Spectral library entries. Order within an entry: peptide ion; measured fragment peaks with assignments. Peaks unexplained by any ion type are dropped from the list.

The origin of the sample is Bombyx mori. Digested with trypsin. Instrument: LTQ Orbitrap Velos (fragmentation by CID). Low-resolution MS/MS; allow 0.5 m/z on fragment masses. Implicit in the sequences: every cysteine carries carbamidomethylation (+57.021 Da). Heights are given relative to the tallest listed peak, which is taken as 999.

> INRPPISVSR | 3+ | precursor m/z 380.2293
200.30 45 a2
228.25 91 b2
262.31 204 y2
346.38 95 b6++
361.56 163 y3
448.41 999 y4
449.39 187 y4 isotope
481.47 35 b4
513.71 222 y9++
561.55 101 y5
658.55 31 y6
691.69 72 b6
P(correct): 0.99